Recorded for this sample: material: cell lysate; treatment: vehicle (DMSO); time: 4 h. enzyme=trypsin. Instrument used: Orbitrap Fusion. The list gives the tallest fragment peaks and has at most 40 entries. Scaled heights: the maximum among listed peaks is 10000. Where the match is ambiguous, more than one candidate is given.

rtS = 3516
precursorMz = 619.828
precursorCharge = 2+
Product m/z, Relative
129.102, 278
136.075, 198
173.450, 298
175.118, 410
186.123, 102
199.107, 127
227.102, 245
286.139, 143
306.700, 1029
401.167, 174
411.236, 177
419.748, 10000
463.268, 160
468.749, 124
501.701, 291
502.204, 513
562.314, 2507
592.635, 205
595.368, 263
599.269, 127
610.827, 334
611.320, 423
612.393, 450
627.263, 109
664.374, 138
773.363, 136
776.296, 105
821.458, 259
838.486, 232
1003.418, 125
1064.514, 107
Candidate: DGIDPEPAIRR
Confidence in the match: 98%
PTMs: none
Formula: C52H87N17O18
Monoisotopic mass: 1237.6415 Da
Matched intensity: 87%
What each peak is: y1 = 175.12, y5 = 612.39, y5^2 = 306.70, y7 = 838.49, y7^2 = 419.75, y10^2 = 562.31, b3 = 286.14, b4 = 401.17, b6 = 627.26, y5-NH3 = 595.37, y7-NH3 = 821.46, y7-NH3^2 = 411.24, y8-NH3^2 = 468.75, a6 = 599.27, parent-H2O^2 = 610.83, parent-NH3^2 = 611.32, internal PE-CO = 199.11, internal PE = 227.10, internal PEPAIR = 664.37